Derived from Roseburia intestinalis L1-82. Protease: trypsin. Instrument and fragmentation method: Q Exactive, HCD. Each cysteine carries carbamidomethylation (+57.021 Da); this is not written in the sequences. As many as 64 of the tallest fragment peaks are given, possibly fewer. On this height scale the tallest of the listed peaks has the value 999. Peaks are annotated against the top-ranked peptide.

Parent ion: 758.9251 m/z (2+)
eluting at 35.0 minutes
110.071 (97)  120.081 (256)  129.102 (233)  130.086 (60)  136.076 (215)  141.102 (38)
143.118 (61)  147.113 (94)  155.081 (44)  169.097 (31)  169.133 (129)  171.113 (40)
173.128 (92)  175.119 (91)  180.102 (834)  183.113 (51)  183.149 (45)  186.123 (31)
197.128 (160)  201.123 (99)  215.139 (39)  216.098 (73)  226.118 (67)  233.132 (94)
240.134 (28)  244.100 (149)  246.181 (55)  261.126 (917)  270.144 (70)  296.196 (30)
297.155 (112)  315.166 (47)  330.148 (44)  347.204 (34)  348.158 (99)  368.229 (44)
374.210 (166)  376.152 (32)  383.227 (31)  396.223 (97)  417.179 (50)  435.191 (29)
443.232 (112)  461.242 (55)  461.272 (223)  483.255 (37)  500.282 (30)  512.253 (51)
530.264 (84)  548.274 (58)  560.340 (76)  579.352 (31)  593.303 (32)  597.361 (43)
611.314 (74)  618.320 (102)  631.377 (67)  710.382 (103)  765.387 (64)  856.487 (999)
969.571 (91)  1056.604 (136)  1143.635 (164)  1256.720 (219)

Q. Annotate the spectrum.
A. y1 +K 147.11, y2 +V 246.18, y4 +SQ 461.27, y5 +V 560.34, y6 +A 631.38, y9 +PGA 856.49, y10 +L 969.57, y11 +S 1056.60, y12 +S 1143.64, y13 +L 1256.72, b2 +IM(+15.99) 261.13, b3 +L 374.21, b4 +S 461.24, b5 +S 548.27, y1-18 129.10, y1-17 130.09, b2-64 197.13, b4-18 443.23, b5-18 530.26, b6-64 597.36, a2 233.13, int. AV-28 143.12, int. PG 155.08, int. AV 171.11, int. LS-28 173.13, int. LS-18 183.11, int. LS 201.12, int. SQ 216.10, int. PGA 226.12, int. PGAA 297.16, int. VSQ 315.17, int. M(+15.99)LS-18 330.15, int. M(+15.99)LS 348.16, int. PGAAV 396.22, int. M(+15.99)LSS 435.19, int. PGAAVS 483.26

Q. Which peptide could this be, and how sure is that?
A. IM(+15.99)LSSLPGAAVSQVK (high)

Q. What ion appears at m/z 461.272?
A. The ion y4 gives the peak at m/z 461.272; it corresponds to the last 4 residues (SQVK), charge 1+.